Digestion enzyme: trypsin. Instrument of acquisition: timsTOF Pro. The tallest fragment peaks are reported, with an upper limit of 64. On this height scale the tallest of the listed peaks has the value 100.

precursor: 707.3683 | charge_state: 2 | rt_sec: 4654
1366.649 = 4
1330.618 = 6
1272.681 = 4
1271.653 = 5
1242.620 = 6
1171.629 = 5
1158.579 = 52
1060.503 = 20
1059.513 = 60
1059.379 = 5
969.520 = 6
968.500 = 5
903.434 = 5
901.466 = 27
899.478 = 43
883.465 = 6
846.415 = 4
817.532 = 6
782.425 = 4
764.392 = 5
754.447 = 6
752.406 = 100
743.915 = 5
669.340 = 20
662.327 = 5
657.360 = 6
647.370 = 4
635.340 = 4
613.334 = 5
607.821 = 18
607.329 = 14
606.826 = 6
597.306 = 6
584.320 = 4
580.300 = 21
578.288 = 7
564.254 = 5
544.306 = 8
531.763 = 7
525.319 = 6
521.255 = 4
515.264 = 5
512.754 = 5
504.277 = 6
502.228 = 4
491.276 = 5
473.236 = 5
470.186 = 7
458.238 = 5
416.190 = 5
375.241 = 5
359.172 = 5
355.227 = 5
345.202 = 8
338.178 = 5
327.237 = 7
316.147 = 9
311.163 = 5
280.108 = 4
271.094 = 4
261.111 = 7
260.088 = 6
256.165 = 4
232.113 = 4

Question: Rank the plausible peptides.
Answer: AAIVC[+57.0215]FPGIFYR [99%]

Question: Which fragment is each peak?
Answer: 338.18 (y2) | 752.41 (y6) | 899.48 (y7) | 1059.51 (y8) | 1158.58 (y9) | 1271.65 (y10) | 256.17 (b3) | 355.23 (b4) | 515.26 (b5) | 662.33 (b6) | 327.24 (a4)

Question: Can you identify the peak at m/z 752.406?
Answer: At m/z 752.406: y6, corresponding to the last 6 residues (PGIFYR), charge 1+.

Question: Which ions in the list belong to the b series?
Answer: b3, b4, b5 and b6.